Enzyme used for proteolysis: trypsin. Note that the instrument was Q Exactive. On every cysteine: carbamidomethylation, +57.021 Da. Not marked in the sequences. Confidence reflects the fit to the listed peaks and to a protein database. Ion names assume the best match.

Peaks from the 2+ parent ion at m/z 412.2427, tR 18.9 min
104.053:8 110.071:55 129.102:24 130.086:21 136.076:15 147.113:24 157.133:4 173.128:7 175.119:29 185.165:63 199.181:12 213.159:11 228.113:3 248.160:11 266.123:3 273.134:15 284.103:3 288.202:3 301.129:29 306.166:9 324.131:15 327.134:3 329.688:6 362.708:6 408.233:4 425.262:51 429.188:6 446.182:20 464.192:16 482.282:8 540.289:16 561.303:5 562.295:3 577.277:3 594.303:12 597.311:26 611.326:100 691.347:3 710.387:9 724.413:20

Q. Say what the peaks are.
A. 175.119 = y1 +R, 288.202 = y2 +I, 425.262 = y3 +H, 540.289 = y4 +D, 611.326 = y5 +A, 306.166 = y5 2+, 724.413 = y6 +I, 362.708 = y6 2+, 213.159 = b2 +VI, 408.233 = y3-NH3, 594.303 = y5-NH3, 185.165 = a2, 324.131 = ADH internal, 110.071 = imm. H

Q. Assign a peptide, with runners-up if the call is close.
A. VIADHIR [secure]

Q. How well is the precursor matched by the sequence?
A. The calculated value is m/z 412.2429, and the resulting error is -0.4 ppm.

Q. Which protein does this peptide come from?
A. Alanine--tRNA ligase (alaS, A0AAP4DH12), residues 277 to 283.